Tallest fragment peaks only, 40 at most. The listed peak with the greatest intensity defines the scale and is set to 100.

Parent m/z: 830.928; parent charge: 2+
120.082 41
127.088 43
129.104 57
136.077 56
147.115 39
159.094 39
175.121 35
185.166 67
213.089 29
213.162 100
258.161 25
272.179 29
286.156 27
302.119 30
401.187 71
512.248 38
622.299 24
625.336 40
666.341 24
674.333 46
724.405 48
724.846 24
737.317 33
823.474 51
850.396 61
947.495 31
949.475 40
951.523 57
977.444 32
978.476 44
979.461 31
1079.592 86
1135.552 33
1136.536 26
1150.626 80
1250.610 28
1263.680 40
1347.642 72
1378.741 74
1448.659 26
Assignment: IVTPDWVLDC(+57.02)VSEK
Est. probability: 99%
Modified residues: carbamidomethylation on C10; Calculated mass: 1659.8178 Da; Share of listed intensity explained: 41%; Cleavages seen: 8 of 13; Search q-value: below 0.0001; Source protein: PAX-interacting protein 1 (PAXIP1, Q6ZW49); Protein positions: 160-173; Residues whose order the peaks leave open: I1-V2, P4-D5, C10-E13
Marked peaks:
- 147.115: y1
- 622.299: y5
- 737.317: y6
- 850.396: y7
- 949.475: y8
- 1135.552: y9
- 1347.642: y11
- 674.333: y11^2
- 1448.659: y12
- 724.846: y12^2
- 213.162: b2
- 129.104: y1-H2O
- 185.166: a2
- 401.187: internal-DWV
- 159.094: Imm-W

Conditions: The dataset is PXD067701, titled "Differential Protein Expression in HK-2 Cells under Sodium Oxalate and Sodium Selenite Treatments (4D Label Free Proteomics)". The origin of the sample is Homo sapiens. Sample conditions: strain: HK-2; material: cells. The proteins were cleaved with trypsin. Instrument: Q Exactive; fragmentation: HCD.